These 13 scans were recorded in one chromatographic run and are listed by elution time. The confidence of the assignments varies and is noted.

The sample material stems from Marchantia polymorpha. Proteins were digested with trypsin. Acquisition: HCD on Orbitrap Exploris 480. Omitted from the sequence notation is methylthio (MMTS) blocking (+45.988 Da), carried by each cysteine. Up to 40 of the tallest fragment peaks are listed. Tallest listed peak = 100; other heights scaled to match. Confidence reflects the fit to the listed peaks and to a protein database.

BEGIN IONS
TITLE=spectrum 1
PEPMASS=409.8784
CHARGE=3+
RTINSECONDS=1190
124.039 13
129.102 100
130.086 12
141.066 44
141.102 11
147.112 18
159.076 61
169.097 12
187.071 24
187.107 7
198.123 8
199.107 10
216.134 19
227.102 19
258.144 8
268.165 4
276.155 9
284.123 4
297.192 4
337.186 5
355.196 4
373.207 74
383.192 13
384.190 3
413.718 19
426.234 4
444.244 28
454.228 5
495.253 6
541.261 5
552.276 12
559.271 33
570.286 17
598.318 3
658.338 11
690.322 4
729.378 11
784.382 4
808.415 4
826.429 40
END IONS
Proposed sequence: GESKPAVDAPEK
Assignment confidence: 0.99
Matched peaks:
m/z 147.112: y1
m/z 276.155: y2
m/z 373.207: y3
m/z 187.107: y3^2
m/z 444.244: y4
m/z 559.271: y5
m/z 658.338: y6
m/z 729.378: y7
m/z 826.429: y8
m/z 413.718: y8^2
m/z 187.071: b2
m/z 570.286: b6
m/z 784.382: b8
m/z 541.261: b11^2
m/z 129.102: y1-18
m/z 130.086: y1-17
m/z 258.144: y2-18
m/z 355.196: y3-18
m/z 426.234: y4-18
m/z 808.415: y8-18
m/z 384.190: b4-18
m/z 552.276: b6-18
m/z 159.076: a2
m/z 141.102: internal PA-28
m/z 169.097: internal PA
m/z 198.123: internal SK-18
m/z 199.107: internal PE-28
m/z 216.134: internal SK
m/z 227.102: internal PE
m/z 268.165: internal PAV
m/z 284.123: internal DAP
m/z 297.192: internal KPA
m/z 383.192: internal PAVD
m/z 454.228: internal PAVDA

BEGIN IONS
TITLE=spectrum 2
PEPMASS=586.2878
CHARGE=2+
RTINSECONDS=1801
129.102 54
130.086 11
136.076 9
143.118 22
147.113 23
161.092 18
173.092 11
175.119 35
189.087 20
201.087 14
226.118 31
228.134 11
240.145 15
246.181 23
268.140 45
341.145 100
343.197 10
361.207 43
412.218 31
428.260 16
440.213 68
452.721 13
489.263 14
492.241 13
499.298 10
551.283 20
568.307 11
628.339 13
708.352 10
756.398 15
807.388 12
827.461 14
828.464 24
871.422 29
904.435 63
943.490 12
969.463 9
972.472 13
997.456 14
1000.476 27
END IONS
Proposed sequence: (pyro)-QRPSVESTER
Assignment confidence: 0.99
Matched peaks:
m/z 175.119: y1
m/z 492.241: y4
m/z 807.388: y7
m/z 904.435: y8
m/z 452.721: y8^2
m/z 268.140: b2
m/z 997.456: b9
m/z 240.145: a2
m/z 969.463: a9

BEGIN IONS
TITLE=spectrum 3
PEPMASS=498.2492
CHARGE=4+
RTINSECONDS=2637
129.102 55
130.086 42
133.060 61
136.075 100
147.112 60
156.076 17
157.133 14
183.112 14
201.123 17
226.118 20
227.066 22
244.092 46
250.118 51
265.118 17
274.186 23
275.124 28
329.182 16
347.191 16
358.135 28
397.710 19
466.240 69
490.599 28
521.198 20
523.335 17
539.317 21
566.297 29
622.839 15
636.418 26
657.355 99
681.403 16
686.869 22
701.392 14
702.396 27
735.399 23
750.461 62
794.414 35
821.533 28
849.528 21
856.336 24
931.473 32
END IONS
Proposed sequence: none found

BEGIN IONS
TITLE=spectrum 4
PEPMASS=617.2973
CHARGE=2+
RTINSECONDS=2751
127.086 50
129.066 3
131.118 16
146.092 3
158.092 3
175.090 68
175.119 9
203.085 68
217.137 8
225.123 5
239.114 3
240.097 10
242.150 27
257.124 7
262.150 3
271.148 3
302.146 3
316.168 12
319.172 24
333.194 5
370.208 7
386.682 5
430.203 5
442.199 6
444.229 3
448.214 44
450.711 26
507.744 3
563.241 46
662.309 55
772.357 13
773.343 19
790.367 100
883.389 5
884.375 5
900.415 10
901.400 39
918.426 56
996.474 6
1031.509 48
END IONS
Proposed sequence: AMLQQVDEGSR
Assignment confidence: 0.99
Matched peaks:
m/z 175.119: y1
m/z 262.150: y2
m/z 319.172: y3
m/z 448.214: y4
m/z 563.241: y5
m/z 662.309: y6
m/z 790.367: y7
m/z 918.426: y8
m/z 1031.509: y9
m/z 203.085: b2
m/z 316.168: b3
m/z 444.229: b4
m/z 158.092: y1-17
m/z 302.146: y3-17
m/z 430.203: y4-18
m/z 772.357: y7-18
m/z 773.343: y7-17
m/z 386.682: y7-18^2
m/z 900.415: y8-18
m/z 901.400: y8-17
m/z 450.711: y8-18^2
m/z 507.744: y9-17^2
m/z 175.090: a2
m/z 242.150: internal LQ
m/z 257.124: internal QQ
m/z 370.208: internal LQQ

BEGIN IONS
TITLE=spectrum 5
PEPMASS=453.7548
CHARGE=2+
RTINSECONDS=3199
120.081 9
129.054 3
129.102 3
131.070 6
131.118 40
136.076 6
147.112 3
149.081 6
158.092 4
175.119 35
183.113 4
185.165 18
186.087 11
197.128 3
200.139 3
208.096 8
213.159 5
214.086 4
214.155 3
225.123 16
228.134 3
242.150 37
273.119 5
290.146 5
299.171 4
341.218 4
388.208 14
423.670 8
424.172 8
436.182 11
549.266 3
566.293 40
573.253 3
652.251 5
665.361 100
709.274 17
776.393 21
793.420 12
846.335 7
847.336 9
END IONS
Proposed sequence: LQVIYDR
Assignment confidence: 0.85
Matched peaks:
m/z 175.119: y1
m/z 290.146: y2
m/z 566.293: y4
m/z 665.361: y5
m/z 793.420: y6
m/z 242.150: b2
m/z 341.218: b3
m/z 158.092: y1-17
m/z 273.119: y2-17
m/z 436.182: y3-17
m/z 549.266: y4-17
m/z 776.393: y6-17
m/z 388.208: y6-18^2
m/z 225.123: b2-17
m/z 214.155: a2
m/z 185.165: internal VI-28
m/z 200.139: internal QV-28
m/z 213.159: internal VI
m/z 228.134: internal QV
m/z 136.076: imm Y

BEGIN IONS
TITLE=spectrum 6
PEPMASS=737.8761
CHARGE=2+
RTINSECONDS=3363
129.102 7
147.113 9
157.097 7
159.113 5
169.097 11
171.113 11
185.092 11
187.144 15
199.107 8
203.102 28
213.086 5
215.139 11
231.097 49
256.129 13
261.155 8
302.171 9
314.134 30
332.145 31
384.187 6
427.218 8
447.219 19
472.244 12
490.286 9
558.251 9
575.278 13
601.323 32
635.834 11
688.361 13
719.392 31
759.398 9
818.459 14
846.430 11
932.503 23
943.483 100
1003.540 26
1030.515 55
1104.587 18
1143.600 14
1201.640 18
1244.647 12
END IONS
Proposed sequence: TETLSPSALQGEGGK
Assignment confidence: 0.90
Matched peaks:
m/z 147.113: y1
m/z 261.155: y3
m/z 447.219: y5
m/z 575.278: y6
m/z 688.361: y7
m/z 759.398: y8
m/z 846.430: y9
m/z 943.483: y10
m/z 472.244: y10^2
m/z 1030.515: y11
m/z 1143.600: y12
m/z 1244.647: y13
m/z 231.097: b2
m/z 332.145: b3
m/z 129.102: y1-18
m/z 558.251: y6-17
m/z 213.086: b2-18
m/z 314.134: b3-18
m/z 427.218: b4-18
m/z 203.102: a2
m/z 157.097: internal SP-28
m/z 185.092: internal SP
m/z 187.144: internal TL-28
m/z 215.139: internal TL
m/z 256.129: internal PSA
m/z 302.171: internal TLS
Apparently also in the isolation window: VSSPTANVTQTLEK, charge 2, m/z 737.89; its peaks: y4 490.286, y6 719.392, y7 818.459, y8 932.503, y9 1003.540, y10 1104.587, y11 1201.640

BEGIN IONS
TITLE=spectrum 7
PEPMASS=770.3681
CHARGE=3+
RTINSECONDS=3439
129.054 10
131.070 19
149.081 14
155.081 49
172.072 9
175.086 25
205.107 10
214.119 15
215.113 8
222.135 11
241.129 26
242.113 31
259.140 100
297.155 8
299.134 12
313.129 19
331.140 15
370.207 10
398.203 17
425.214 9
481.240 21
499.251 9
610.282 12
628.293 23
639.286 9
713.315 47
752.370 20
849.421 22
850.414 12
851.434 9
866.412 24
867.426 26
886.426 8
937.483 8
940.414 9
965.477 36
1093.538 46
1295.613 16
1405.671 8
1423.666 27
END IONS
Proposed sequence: no peptide assigned

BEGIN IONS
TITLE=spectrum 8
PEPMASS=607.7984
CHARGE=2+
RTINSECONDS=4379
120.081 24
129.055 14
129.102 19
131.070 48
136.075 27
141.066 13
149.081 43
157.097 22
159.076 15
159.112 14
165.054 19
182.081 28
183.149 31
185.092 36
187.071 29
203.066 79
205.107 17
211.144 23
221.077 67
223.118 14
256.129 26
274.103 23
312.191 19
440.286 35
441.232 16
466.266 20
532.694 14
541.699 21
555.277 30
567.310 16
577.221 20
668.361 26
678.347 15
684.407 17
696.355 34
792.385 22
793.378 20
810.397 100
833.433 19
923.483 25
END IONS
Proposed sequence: SPAPLTENLADS
Assignment confidence: 0.98
Matched peaks:
m/z 221.077: y2
m/z 185.092: b2
m/z 256.129: b3
m/z 466.266: b5
m/z 567.310: b6
m/z 696.355: b7
m/z 810.397: b8
m/z 923.483: b9
m/z 203.066: y2-18
m/z 274.103: y3-18
m/z 678.347: b7-18
m/z 792.385: b8-18
m/z 793.378: b8-17
m/z 157.097: a2
m/z 668.361: a7
m/z 159.076: internal AD-28
m/z 183.149: internal PL-28
m/z 187.071: internal AD
m/z 211.144: internal PL
m/z 312.191: internal PLT
m/z 441.232: internal PLTE
m/z 555.277: internal PLTEN

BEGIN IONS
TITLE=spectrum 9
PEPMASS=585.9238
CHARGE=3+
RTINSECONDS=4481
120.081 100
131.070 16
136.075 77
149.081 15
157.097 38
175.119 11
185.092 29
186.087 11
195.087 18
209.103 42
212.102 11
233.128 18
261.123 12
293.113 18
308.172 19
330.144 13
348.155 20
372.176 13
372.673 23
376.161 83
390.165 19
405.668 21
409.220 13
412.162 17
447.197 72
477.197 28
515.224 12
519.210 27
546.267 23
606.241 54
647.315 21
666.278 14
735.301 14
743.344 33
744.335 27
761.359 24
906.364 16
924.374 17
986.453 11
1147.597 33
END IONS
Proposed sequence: none found

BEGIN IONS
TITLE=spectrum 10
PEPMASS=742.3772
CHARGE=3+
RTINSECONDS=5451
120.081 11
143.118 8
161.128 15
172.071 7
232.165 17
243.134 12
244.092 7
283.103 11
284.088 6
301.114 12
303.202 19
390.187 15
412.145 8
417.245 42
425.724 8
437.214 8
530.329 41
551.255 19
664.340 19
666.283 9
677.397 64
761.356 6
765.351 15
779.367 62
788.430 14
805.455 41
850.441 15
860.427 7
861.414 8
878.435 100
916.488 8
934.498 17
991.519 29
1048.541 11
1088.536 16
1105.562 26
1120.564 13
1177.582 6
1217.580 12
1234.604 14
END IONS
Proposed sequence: QDHVDAVLGLM(ox)DRLGHPAHK
Assignment confidence: 0.70
Matched peaks:
m/z 1177.582: y10
m/z 991.519: y18^2
m/z 244.092: b2
m/z 666.283: b6
m/z 765.351: b7
m/z 878.435: b8
m/z 1048.541: b10
m/z 860.427: b8-18
m/z 861.414: b8-17
m/z 850.441: a8

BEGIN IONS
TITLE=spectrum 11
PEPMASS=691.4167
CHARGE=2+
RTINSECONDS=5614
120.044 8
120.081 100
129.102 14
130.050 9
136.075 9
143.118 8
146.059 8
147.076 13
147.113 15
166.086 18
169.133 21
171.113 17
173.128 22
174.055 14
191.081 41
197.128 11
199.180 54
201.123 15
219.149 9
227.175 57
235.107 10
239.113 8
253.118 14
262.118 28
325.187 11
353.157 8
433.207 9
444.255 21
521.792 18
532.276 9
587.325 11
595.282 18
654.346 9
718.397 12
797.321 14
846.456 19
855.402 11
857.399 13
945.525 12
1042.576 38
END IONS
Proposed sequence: LLLPVQTVELEK
Assignment confidence: 0.98
Matched peaks:
m/z 147.113: y1
m/z 718.397: y6
m/z 846.456: y7
m/z 945.525: y8
m/z 1042.576: y9
m/z 521.792: y9^2
m/z 227.175: b2
m/z 129.102: y1-18
m/z 199.180: a2
m/z 325.187: internal PVQ
m/z 654.346: internal PVQTVE

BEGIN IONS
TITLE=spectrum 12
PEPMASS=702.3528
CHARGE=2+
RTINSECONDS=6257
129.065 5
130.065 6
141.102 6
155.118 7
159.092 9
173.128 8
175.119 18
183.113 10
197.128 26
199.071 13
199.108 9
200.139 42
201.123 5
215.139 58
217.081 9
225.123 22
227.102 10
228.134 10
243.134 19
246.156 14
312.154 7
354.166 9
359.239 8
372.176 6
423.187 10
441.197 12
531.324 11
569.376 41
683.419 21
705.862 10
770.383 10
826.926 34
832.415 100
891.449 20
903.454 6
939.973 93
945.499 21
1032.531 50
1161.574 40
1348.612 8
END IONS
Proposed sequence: ELESICNPIIAR
Assignment confidence: 0.99
Matched peaks:
m/z 175.119: y1
m/z 246.156: y2
m/z 359.239: y3
m/z 569.376: y5
m/z 683.419: y6
m/z 832.415: y7
m/z 945.499: y8
m/z 1032.531: y9
m/z 1161.574: y10
m/z 243.134: b2
m/z 372.176: b3
m/z 225.123: b2-18
m/z 354.166: b3-18
m/z 441.197: b4-18
m/z 215.139: a2
m/z 173.128: internal SI-28
m/z 183.113: internal SI-18
m/z 199.071: internal ES-18
m/z 201.123: internal SI
m/z 217.081: internal ES

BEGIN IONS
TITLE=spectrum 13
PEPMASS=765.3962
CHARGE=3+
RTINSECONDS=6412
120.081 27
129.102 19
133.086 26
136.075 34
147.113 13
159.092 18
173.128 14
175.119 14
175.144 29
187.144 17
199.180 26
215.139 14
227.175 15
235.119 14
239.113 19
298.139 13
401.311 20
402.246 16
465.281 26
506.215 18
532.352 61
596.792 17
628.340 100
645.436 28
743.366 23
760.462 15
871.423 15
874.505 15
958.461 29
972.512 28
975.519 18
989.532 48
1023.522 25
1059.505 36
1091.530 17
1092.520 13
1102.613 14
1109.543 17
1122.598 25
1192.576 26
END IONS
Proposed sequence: FDSLPHVVQVLTSQDPEGAVR
Assignment confidence: 0.90
Matched peaks:
m/z 175.119: y1
m/z 402.246: y4
m/z 628.340: y6
m/z 743.366: y7
m/z 871.423: y8
m/z 958.461: y9
m/z 1059.505: y10
m/z 1023.522: b9
m/z 1122.598: b10
m/z 120.081: imm F